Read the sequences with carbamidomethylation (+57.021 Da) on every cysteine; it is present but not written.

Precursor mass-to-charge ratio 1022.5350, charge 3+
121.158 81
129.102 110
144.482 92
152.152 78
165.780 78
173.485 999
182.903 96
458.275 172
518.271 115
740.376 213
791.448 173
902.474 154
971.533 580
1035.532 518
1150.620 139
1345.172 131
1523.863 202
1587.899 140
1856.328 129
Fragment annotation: 971.533 y9-CH4SO, 1035.532 y9, 740.376 b13 2+, 791.448 y7, 458.275 y4, 518.271 y9 2+
Call: DSKNLGDQWHKGIPIEVIPM[Oxidation]AYVPVSR - 0.60

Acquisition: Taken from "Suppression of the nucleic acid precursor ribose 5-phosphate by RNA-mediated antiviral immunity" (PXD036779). The biological source of the sample is Homo sapiens. The sample: strain: HEK293 (PKR suppressed); material: cells; time: 48 h after transfection; extract: GFP-Trap pull-down, tryptic digest. Enzymatic digestion was performed using trypsin. Spectra were acquired on Orbitrap Fusion.